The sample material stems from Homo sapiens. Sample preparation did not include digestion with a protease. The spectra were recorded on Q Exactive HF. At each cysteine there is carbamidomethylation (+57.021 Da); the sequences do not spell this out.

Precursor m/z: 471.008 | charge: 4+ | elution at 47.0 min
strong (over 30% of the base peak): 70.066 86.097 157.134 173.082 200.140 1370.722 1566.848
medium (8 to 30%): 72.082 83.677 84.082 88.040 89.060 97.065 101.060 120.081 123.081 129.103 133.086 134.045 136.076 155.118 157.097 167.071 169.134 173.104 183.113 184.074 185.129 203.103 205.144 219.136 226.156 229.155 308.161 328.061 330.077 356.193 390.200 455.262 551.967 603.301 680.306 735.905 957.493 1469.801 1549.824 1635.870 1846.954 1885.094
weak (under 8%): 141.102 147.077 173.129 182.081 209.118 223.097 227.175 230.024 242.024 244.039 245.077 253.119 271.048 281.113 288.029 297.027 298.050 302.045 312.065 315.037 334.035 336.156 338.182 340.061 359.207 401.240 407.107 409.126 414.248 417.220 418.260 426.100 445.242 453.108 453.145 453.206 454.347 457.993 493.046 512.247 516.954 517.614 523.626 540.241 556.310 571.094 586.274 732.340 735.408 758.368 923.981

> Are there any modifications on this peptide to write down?
Modifications to report: none.

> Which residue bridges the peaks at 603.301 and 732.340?
Observed 129.039, residue mass 129.043, matched to glutamate (E).

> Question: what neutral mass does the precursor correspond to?
It comes to 1880.003 Da, via (m/z − 1.00728) × 4.

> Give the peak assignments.
147.077 y1 | 417.220 y3 | 603.301 y4 | 732.340 y5 | 957.493 y7 | 1370.722 y11 | 1469.801 y12 | 735.408 y12++ | 1566.848 y13 | 551.967 y14+++ | 586.274 y4-NH3 | 1549.824 y13-NH3 | 1635.870 y14-H2O | 200.140 a2 | 414.248 int. GRVT | 70.066 imm. P | 72.082 imm. V | 84.082 imm. K-NH3 | 86.097 imm. L/I

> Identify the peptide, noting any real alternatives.
- NLSPVGRVTPKEWRNQ | 99%

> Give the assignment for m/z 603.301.
m/z 603.301 is labelled y4, which refers to the last 4 residues (WRNQ), charge 1+.

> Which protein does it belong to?
Cytochrome c oxidase subunit 7B, mitochondrial (COX7B, P24311), residues 65 to 80.

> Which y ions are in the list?
y1, y3, y4, y5, y7, y11, y12, y13 and y14.